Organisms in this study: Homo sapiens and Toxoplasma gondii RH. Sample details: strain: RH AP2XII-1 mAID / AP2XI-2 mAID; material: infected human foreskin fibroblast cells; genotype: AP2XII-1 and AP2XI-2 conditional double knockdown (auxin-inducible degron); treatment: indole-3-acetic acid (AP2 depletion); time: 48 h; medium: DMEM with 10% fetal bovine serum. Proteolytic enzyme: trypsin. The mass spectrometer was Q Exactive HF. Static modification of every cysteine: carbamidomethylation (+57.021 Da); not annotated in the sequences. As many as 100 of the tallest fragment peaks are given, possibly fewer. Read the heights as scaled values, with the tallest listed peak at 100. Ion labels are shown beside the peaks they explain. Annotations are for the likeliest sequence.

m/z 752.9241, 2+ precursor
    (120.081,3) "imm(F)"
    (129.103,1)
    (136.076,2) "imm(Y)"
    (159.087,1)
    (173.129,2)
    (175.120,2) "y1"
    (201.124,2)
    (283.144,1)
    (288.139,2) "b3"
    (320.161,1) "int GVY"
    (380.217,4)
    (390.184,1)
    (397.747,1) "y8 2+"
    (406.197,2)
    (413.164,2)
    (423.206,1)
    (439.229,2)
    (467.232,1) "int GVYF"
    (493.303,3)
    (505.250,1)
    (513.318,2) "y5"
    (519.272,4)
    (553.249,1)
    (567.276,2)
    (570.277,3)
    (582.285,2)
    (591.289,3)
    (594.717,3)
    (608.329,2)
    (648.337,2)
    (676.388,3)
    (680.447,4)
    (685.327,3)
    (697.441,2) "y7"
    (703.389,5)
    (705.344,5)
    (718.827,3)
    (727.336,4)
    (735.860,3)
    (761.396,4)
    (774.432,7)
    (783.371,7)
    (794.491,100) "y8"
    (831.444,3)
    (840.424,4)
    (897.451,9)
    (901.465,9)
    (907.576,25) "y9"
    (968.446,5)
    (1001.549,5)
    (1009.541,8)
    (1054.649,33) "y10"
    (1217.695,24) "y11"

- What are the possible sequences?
  MGVYFLPALGIAPR - 0.99

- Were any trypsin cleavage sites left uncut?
  Zero.